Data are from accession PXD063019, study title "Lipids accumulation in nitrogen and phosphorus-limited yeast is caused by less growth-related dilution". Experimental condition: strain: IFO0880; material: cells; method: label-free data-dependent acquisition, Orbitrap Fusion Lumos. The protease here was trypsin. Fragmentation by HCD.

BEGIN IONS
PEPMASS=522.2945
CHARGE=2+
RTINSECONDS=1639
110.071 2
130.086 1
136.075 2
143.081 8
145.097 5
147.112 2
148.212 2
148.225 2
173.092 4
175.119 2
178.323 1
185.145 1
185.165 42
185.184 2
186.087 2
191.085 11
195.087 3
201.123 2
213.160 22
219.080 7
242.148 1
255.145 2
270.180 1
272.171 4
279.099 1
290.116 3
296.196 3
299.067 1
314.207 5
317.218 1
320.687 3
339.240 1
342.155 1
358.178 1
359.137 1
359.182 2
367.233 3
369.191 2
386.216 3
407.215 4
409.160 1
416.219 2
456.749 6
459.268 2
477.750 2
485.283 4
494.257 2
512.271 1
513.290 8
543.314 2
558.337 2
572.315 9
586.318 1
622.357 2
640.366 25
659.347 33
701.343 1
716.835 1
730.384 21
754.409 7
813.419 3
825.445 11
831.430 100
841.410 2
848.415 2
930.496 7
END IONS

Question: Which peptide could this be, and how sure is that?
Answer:
* IVTASSVNPR (confident, 99%)

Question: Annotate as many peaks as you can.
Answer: 145.097 = internal TA-CO; 173.092 = internal TA; 175.119 = y1; 185.165 = a2; 201.123 = internal VT; 213.160 = b2; 255.145 = y2-NH3; 272.171 = y2; 296.196 = b3-H2O; 314.207 = b3; 367.233 = b4-H2O; 369.191 = y3-NH3; 386.216 = y3; 407.215 = y8-H2O²⁺; 416.219 = y8²⁺; 456.749 = y9-H2O²⁺; 485.283 = y4; 513.290 = p-H2O²⁺; 572.315 = y5; 640.366 = b7-H2O; 659.347 = y6; 730.384 = y7; 754.409 = b8-H2O; 813.419 = y8-H2O; 831.430 = y8; 930.496 = y9

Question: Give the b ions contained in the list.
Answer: b2 and b3.

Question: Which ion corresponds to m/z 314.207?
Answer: Peak at m/z 314.207, assigned b3: the first 3 residues (IVT), charge 1+.

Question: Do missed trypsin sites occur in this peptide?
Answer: No missed sites.

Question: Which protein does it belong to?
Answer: DUF952 domain protein (Rt10032_c11g4460, A0A511KJ94, Rhodotorula toruloides), residues 17 to 26 (shared; other genes: 2).